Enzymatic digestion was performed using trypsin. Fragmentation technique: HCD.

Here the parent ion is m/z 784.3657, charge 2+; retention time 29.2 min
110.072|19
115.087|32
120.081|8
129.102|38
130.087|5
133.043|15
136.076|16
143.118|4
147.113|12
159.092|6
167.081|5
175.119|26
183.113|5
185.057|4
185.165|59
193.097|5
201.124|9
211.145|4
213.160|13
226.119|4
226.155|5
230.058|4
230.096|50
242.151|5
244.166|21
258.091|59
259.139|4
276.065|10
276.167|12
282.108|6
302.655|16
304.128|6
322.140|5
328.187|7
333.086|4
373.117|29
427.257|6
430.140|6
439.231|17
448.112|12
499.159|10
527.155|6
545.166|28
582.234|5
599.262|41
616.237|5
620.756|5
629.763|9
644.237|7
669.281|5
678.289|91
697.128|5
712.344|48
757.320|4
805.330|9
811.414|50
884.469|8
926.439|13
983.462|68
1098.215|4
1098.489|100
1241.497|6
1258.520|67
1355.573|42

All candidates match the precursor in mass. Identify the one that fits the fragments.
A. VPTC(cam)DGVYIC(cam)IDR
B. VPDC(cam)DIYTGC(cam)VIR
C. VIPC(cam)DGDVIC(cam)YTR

C, which is VIPC(cam)DGDVIC(cam)YTR.

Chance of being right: 0.99
Fragment annotation:
- y1, 175.119
- y2, 276.167
- y3, 439.231
- y4, 599.262
- y5, 712.344
- y6, 811.414
- y7, 926.439
- y8, 983.462
- y9, 1098.489
- y10, 1258.520
- y10 2+, 629.763
- y11, 1355.573
- y11 2+, 678.289
- b2, 213.160
- b7, 757.320
- y2-NH3, 259.139
- y4-NH3, 582.234
- y10-NH3, 1241.497
- y10-H2O 2+, 620.756
- y11-H2O 2+, 669.281
- a2, 185.165
- IP internal, 211.145
- PC(cam)-CO internal, 230.096
- PC(cam) internal, 258.091
- C(cam)D internal, 276.065
- DVI internal, 328.187
- C(cam)DG internal, 333.086
- PC(cam)D internal, 373.117
- PC(cam)DG internal, 430.140
- C(cam)DGD internal, 448.112
- PC(cam)DGD internal, 545.166
- PC(cam)DGDV internal, 644.237
- C(cam) immonium, 133.043
- Y immonium, 136.076